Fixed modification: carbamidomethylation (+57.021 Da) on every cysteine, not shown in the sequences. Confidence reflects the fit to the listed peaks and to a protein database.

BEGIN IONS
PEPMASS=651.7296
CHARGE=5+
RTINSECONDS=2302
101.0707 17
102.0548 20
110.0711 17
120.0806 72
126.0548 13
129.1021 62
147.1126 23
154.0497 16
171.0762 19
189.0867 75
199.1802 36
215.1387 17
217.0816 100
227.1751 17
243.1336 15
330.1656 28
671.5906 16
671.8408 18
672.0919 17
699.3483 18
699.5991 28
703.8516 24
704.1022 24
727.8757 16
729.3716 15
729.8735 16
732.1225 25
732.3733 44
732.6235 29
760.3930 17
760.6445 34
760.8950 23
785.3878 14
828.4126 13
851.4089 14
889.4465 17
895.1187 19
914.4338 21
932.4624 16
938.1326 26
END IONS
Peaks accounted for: 147.1126: y1 | 727.8757: y12++ | 785.3878: y13++ | 914.4338: y15++ | 828.4126: y21+++ | 895.1187: y23+++ | 938.1326: y24+++ | 217.0816: b2 | 330.1656: b3 | 129.1021: y1-H2O | 189.0867: a2 | 101.0707: imm Q | 102.0548: imm E | 110.0711: imm H
Peptide matches:
- SELLESLNKDAVKEEDSLHW(+3.99)QRPGDVQK (0.35)
Observed mass: 3253.612 Da

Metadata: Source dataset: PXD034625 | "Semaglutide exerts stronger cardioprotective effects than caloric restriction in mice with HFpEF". The origin of the sample is Mus musculus. The sample: material: blood plasma. Proteolysis: trypsin. Fragmentation | HCD.